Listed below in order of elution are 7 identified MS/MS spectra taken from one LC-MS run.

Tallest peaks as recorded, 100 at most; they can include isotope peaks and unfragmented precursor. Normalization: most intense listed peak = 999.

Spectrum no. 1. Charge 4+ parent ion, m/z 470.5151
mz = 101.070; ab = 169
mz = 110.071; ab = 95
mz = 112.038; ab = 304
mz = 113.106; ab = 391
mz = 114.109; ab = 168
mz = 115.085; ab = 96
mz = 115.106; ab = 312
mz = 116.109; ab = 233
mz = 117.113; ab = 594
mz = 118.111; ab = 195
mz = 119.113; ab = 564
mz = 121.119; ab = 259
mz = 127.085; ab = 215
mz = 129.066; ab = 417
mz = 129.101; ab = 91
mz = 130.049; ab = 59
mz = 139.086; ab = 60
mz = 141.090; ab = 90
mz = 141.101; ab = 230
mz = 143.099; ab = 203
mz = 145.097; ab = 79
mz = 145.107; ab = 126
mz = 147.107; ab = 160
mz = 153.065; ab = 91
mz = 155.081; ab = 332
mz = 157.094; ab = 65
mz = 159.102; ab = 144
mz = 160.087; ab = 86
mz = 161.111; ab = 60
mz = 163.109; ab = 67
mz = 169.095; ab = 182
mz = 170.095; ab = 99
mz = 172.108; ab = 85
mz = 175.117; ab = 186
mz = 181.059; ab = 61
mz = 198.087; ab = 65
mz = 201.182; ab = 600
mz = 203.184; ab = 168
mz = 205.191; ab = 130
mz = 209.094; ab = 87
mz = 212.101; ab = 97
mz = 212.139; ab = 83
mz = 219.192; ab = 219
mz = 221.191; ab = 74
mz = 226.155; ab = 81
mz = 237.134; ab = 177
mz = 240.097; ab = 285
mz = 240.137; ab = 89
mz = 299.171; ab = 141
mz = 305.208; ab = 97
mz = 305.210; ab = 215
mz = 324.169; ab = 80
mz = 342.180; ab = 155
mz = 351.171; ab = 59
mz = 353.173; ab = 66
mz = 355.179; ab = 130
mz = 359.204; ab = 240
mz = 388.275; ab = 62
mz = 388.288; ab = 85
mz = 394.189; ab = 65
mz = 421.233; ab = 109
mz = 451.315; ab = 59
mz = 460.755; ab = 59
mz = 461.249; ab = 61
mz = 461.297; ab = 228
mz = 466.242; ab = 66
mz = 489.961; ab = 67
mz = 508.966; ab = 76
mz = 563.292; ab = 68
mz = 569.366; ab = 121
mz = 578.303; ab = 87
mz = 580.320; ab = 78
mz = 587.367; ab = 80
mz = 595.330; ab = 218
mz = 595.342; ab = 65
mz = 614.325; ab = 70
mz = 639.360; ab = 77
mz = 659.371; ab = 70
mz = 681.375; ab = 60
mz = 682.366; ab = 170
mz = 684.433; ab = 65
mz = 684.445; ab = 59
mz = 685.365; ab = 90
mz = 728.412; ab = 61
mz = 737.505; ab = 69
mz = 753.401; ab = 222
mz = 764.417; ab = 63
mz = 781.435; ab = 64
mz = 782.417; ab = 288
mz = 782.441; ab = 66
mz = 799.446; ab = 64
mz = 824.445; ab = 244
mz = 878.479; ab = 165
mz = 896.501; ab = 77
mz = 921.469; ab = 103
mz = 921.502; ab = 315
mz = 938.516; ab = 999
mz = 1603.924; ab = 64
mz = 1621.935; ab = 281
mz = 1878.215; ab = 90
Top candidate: [Acetyl]-SQPGPK[iTRAQ8plex]PAASPRPSR
P(correct): 0.99
Fragment annotation:
101.070,imm. Q
113.106,reporter
114.109,reporter
115.106,reporter
116.109,reporter
117.113,reporter
118.111,reporter
119.113,reporter
121.119,reporter
130.049,b1
175.117,y1
240.097,b2-H2O
305.210,whole tag
342.180,y3-NH3
359.204,y3
421.233,y8++
460.755,y9-H2O++
461.249,y9-NH3++
489.961,y11+++
508.966,y12+++
580.320,int. PAASPR
595.330,y5-NH3
681.375,y6-H2O
682.366,y6-NH3
684.433,int. PGPK[iTRAQ8plex]
753.401,y7-NH3
824.445,y8-NH3
921.502,y9-NH3
938.516,y9
1603.924,y13-H2O
1621.935,y13

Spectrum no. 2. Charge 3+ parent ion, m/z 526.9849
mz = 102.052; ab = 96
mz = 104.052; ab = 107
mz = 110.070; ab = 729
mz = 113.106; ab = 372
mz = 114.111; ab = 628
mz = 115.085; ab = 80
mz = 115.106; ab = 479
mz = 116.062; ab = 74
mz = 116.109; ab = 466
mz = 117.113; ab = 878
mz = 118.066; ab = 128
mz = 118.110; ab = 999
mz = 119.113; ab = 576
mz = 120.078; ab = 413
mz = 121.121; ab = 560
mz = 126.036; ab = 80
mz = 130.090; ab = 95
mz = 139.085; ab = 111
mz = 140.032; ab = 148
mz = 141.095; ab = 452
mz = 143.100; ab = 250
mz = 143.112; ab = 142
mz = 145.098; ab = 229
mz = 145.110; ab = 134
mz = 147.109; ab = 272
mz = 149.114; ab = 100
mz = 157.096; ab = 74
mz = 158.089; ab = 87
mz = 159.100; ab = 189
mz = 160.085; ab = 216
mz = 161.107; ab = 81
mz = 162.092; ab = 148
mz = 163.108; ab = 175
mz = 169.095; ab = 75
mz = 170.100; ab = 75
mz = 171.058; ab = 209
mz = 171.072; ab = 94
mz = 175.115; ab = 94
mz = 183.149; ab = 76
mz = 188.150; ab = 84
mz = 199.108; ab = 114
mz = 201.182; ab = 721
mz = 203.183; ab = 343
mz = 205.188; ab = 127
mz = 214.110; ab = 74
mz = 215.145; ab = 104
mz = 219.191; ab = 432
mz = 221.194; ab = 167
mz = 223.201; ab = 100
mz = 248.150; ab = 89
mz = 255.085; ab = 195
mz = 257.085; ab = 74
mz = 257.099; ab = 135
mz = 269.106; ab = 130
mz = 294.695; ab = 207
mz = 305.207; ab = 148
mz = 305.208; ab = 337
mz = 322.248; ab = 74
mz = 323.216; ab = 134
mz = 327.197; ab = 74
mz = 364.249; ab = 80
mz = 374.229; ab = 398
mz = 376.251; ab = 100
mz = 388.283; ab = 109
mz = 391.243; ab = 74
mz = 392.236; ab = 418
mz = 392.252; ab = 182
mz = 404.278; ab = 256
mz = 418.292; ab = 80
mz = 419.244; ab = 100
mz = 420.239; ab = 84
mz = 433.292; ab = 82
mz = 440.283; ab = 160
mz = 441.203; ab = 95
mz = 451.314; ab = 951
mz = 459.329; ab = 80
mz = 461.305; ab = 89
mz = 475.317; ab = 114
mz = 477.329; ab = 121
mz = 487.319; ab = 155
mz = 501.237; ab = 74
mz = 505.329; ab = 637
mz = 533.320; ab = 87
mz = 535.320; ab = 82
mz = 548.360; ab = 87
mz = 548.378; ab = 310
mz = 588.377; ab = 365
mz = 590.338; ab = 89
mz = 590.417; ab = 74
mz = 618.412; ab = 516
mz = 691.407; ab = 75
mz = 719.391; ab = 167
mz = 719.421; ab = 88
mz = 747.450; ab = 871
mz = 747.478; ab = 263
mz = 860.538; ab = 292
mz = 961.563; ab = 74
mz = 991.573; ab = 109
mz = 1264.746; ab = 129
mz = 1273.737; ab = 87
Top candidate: [iTRAQ8plex]-SILEIMHK[iTRAQ8plex]
P(correct): 0.99
Fragment annotation:
104.052,imm. M
110.070,imm. H
113.106,reporter
114.111,reporter
115.106,reporter
116.109,reporter
117.113,reporter
118.110,reporter
119.113,reporter
121.121,reporter
294.695,y2++
364.249,a1
392.252,b1
451.314,y1
477.329,a2
487.319,b2-H2O
505.329,b2
588.377,y2
590.417,a3
618.412,b3
719.421,y3
747.450,b4
860.538,b5
961.563,y5
991.573,b6

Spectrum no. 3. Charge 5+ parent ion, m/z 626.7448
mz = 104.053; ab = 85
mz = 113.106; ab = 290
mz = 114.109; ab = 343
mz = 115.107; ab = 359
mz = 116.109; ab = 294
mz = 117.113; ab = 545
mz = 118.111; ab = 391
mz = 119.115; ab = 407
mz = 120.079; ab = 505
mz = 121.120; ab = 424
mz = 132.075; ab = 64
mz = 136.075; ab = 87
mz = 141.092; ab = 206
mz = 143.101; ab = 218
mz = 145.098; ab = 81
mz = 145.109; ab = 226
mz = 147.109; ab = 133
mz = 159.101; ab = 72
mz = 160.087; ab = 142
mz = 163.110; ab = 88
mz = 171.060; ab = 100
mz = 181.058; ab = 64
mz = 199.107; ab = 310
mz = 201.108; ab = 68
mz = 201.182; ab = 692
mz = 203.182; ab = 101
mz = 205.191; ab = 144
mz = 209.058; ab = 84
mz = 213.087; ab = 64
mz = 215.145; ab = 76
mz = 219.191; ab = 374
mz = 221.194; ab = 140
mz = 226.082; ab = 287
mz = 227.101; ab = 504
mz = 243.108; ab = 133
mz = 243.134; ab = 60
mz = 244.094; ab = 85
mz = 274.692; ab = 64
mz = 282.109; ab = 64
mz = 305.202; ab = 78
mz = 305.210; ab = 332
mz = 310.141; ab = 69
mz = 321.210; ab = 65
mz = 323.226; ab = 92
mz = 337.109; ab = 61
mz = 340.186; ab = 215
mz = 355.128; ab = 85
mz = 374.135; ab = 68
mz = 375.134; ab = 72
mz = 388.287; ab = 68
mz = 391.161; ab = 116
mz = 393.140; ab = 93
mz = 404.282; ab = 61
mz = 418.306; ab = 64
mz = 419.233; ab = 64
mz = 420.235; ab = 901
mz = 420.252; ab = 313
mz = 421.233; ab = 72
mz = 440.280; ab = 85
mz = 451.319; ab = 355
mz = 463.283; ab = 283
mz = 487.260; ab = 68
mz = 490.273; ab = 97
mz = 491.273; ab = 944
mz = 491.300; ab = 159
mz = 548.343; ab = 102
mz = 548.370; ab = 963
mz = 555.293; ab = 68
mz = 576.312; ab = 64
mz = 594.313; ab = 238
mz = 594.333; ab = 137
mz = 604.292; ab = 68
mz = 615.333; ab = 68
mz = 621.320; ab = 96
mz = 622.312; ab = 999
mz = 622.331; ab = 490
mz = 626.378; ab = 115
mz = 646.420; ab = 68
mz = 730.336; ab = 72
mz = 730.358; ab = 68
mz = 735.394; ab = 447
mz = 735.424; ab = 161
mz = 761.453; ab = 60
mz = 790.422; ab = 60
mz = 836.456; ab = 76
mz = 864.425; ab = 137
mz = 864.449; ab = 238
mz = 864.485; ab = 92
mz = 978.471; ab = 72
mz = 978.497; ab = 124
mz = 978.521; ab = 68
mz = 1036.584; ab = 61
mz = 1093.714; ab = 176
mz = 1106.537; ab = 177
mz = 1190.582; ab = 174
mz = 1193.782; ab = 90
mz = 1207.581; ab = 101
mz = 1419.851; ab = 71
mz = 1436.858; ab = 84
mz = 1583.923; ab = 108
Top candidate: [iTRAQ8plex]-DAMLENQTPELFQDVNK[iTRAQ8plex]PK[iTRAQ8plex]
P(correct): 0.99
Fragment annotation:
104.053,imm. M
113.106,reporter
114.109,reporter
115.107,reporter
116.109,reporter
117.113,reporter
118.111,reporter
119.115,reporter
121.120,reporter
199.107,int. TP
227.101,int. PE
243.108,int. NQ
243.134,int. LE
274.692,y2++
305.210,whole tag
340.186,int. PEL
391.161,int. FQD
420.235,b1
451.319,y1
463.283,a2
491.273,b2
548.370,y2
594.313,a3
604.292,b3-H2O
622.312,b3
730.336,int. PELFQD
735.394,b4
864.449,b5
978.471,b6
1106.537,b7
1193.782,y5
1207.581,b8
1419.851,y7-NH3
1436.858,y7
1583.923,y8

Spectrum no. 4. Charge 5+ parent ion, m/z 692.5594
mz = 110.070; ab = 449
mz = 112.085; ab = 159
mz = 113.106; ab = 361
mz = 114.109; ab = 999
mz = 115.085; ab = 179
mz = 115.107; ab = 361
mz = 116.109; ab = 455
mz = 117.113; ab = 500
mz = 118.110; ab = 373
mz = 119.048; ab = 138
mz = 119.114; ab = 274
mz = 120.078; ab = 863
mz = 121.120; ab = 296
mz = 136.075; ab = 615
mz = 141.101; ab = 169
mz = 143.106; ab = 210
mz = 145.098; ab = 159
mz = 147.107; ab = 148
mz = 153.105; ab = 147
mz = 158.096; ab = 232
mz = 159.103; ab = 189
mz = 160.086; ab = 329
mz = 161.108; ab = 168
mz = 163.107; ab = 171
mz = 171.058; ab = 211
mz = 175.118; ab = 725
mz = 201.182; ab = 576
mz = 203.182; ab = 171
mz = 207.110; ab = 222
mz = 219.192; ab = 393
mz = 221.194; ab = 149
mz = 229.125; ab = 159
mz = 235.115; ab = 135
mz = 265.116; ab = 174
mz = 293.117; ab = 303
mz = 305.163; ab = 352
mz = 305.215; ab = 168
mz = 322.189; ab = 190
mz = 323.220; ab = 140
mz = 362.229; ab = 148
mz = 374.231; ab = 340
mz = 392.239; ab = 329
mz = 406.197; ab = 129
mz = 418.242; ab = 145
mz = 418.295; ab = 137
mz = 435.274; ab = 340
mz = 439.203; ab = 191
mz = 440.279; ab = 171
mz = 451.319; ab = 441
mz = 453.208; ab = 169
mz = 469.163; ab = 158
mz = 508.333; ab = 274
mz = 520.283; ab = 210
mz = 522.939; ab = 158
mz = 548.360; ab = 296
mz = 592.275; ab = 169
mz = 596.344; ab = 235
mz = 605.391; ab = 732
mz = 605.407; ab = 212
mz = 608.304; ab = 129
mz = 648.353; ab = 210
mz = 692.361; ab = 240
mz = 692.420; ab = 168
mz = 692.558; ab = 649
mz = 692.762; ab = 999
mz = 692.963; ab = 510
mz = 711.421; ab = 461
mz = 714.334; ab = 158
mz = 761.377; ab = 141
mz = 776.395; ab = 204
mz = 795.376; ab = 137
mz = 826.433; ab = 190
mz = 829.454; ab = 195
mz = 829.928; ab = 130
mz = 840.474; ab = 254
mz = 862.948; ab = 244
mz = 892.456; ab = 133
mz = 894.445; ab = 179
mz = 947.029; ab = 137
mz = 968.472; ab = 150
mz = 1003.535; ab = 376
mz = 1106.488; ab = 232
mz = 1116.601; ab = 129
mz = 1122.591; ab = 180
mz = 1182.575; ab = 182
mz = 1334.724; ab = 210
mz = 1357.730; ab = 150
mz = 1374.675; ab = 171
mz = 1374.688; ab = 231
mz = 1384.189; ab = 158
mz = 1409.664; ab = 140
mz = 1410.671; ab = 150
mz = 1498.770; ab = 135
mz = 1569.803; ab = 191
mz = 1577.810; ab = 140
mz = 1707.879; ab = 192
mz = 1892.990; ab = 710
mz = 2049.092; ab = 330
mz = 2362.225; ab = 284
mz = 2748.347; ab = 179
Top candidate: [iTRAQ8plex]-SFGTEDRPTDRPAPPREEIYEYIIFR
P(correct): 0.99
Fragment annotation:
113.106,reporter
114.109,reporter
115.107,reporter
116.109,reporter
117.113,reporter
118.110,reporter
119.114,reporter
121.120,reporter
136.075,imm. Y
158.096,y1-NH3
175.118,y1
305.163,y2-NH3
305.215,whole tag
322.189,y2
392.239,b1
406.197,int. EIY
418.242,y3-NH3
435.274,y3
522.939,b11+++
548.360,y4
596.344,b3
692.558,parent^5
692.762,parent^5 M+1
692.963,parent^5 M+2
711.421,y5
826.433,b5
840.474,y6
862.948,y13++
1003.535,y7
1116.601,y8
1374.675,b21++
1374.688,y10
1410.671,b10
1707.879,y13-NH3
1892.990,y15
2049.092,y16
2362.225,y19
2748.347,b21

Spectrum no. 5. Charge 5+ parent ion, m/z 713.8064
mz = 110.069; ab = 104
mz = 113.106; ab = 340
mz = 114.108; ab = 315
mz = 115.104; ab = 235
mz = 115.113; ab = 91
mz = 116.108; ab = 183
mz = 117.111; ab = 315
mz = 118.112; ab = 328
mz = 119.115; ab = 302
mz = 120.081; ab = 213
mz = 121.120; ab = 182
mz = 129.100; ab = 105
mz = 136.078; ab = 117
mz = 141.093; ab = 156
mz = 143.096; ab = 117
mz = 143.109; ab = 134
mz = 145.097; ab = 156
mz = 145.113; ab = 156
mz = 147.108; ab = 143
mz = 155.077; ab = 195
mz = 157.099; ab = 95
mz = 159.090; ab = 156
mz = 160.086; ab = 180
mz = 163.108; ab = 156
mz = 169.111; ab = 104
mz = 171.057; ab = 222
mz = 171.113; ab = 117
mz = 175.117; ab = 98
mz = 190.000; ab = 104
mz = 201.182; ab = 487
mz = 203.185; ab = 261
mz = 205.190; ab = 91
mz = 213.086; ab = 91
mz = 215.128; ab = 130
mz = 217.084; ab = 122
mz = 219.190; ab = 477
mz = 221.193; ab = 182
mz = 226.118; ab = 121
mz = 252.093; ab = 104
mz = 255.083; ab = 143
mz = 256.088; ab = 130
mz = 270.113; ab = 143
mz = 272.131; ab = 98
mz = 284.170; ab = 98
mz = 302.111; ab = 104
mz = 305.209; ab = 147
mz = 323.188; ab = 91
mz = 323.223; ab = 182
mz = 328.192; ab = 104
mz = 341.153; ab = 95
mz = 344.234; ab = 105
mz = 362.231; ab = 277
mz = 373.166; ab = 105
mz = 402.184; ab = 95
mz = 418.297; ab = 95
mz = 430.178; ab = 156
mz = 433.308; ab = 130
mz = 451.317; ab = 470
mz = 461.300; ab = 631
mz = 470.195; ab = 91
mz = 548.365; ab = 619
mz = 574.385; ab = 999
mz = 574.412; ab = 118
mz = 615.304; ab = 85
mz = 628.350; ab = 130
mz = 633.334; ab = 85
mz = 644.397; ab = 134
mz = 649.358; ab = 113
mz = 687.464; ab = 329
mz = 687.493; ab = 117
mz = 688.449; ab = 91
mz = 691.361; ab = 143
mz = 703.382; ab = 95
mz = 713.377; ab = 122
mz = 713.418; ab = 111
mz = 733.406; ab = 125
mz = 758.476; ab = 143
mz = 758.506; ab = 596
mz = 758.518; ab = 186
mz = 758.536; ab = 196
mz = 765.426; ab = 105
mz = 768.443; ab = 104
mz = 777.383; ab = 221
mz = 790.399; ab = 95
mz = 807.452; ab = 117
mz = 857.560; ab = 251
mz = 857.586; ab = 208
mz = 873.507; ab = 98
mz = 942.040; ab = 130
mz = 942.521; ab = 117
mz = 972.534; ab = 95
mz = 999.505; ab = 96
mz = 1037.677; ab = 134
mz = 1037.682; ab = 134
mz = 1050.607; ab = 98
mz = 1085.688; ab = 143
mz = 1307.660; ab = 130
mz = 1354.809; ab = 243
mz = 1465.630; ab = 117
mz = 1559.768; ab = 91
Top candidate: [iTRAQ8plex]-GVLIAVLDTGVDPGAPGM[Oxidation]QVTTDGK[iTRAQ8plex]PK[iTRAQ8plex]
P(correct): 0.95
Fragment annotation:
113.106,reporter
114.108,reporter
115.104,reporter
115.113,reporter
116.108,reporter
117.111,reporter
118.112,reporter
119.115,reporter
121.120,reporter
226.118,int. PGA
305.209,whole tag
362.231,b1
433.308,a2
451.317,y1
461.300,b2
548.365,y2
574.385,b3
628.350,y12+++
687.464,b4
703.382,y15+++
758.506,b5
857.586,b6
942.040,y12++
1037.682,y4
1085.688,b8
1354.809,y7

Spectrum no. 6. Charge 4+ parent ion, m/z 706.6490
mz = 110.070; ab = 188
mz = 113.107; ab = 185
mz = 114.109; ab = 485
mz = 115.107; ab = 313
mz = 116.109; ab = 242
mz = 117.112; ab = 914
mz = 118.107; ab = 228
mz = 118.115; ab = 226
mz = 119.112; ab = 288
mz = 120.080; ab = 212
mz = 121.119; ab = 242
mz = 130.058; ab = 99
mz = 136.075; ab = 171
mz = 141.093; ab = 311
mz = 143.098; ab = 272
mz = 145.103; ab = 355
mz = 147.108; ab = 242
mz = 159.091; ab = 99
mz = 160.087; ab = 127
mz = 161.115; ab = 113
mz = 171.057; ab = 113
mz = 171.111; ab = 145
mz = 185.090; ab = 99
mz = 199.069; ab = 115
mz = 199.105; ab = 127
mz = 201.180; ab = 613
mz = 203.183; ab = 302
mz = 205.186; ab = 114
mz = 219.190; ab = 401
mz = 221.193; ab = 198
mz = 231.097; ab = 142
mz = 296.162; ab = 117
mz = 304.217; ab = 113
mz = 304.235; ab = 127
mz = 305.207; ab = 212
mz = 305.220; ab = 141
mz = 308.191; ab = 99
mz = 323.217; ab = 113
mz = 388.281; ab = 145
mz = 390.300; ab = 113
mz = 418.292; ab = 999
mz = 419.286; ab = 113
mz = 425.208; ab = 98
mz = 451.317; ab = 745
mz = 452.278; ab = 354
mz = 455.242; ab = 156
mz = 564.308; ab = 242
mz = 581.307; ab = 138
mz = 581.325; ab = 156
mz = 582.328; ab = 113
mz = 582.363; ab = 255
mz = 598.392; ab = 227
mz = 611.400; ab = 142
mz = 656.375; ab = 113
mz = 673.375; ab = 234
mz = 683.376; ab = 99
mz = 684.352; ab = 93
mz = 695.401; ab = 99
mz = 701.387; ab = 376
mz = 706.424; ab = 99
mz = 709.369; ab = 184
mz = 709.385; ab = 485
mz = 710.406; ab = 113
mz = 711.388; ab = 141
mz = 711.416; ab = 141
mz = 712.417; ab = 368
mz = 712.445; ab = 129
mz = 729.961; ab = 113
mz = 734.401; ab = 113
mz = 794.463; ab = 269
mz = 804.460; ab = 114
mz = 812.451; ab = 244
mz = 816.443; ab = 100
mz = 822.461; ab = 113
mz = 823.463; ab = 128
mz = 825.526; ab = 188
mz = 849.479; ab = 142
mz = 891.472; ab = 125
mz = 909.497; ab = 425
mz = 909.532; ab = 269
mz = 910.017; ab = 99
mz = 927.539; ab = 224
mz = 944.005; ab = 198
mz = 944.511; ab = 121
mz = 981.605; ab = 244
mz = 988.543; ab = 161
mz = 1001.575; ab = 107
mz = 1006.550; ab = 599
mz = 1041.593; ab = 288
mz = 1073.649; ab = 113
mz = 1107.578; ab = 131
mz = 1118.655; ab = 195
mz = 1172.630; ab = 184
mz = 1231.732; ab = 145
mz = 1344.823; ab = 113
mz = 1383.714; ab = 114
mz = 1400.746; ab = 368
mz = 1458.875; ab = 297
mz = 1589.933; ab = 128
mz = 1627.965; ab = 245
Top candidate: [iTRAQ8plex]-LPPIQQHILNMLDPPTEMK[iTRAQ8plex]
P(correct): 0.99
Fragment annotation:
110.070,imm. H
113.107,reporter
114.109,reporter
115.107,reporter
116.109,reporter
117.112,reporter
118.107,reporter
118.115,reporter
119.112,reporter
121.119,reporter
296.162,int. PPT
390.300,a1
418.292,b1
451.317,y1
564.308,int. PPIQQ
582.363,y2
711.388,y3
812.451,y4
891.472,y5-H2O
909.497,y5
909.532,b13++
981.605,b6
988.543,y6-H2O
1006.550,y6
1118.655,b7
1231.732,b8
1344.823,b9
1458.875,b10
1589.933,b11

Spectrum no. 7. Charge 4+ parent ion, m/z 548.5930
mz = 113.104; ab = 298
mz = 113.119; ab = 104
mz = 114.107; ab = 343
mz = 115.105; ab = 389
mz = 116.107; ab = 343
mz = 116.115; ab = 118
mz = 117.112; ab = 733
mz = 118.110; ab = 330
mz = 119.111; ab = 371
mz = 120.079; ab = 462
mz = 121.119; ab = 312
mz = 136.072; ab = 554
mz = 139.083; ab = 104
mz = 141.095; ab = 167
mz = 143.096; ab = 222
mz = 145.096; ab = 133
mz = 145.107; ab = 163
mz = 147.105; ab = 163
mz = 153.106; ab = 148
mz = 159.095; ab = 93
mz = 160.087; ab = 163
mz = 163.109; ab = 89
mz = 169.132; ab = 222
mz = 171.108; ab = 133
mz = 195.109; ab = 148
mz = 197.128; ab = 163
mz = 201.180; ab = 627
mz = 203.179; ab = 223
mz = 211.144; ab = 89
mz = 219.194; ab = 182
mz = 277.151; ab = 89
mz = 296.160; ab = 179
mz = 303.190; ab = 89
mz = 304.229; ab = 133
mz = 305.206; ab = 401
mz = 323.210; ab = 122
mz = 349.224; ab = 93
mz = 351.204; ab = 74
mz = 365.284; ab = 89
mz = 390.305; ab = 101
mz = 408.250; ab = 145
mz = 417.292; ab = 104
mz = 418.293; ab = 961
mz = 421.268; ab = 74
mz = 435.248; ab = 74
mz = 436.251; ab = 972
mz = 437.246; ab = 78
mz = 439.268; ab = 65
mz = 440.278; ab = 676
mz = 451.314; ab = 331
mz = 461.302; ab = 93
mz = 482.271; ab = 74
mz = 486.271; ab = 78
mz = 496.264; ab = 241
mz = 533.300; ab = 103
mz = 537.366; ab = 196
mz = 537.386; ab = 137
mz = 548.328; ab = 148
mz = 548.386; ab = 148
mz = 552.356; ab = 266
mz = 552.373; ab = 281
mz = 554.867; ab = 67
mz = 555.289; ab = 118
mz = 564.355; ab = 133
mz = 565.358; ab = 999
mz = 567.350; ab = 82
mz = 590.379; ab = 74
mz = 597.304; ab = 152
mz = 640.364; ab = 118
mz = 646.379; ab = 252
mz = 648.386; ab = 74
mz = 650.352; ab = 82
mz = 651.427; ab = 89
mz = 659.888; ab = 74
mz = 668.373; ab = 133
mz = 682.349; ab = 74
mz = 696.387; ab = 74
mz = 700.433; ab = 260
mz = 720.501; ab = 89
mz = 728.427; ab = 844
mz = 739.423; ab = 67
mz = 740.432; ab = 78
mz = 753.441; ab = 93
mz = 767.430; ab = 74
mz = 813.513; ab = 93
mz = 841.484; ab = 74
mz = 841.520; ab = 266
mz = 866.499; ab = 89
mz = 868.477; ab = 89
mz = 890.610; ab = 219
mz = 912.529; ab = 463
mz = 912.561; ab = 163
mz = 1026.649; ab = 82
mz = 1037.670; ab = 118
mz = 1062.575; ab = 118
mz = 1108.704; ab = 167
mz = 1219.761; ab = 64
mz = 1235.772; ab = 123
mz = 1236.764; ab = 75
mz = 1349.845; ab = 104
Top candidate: [iTRAQ8plex]-MPIPVIQAFGILK[iTRAQ8plex]R
P(correct): 0.90
Fragment annotation:
113.104,reporter
113.119,reporter
114.107,reporter
115.105,reporter
116.107,reporter
116.115,reporter
117.112,reporter
118.110,reporter
119.111,reporter
121.119,reporter
408.250,a1
417.292,y4++
436.251,b1
533.300,b2
554.867,y7++
590.379,y2-NH3
646.379,b3
720.501,y3
890.610,y5
1037.670,y6
1108.704,y7
1219.761,y8-NH3
1349.845,y9

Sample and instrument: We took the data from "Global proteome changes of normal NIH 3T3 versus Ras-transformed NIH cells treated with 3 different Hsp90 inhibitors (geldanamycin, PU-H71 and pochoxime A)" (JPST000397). This one is from Mus musculus. Conditions of this sample: material: cultured fibroblast cells; time: 24 h treatment; medium: DMEM with 10% fetal bovine serum; mixed in run: normal NIH-3T3 and Ras-transformed NIH-3T3 cells treated with vehicle (DMSO), geldanamycin, PU-H71 or pochoxime A. Proteolysis was carried out with trypsin. Note that the instrument was TripleTOF 5600.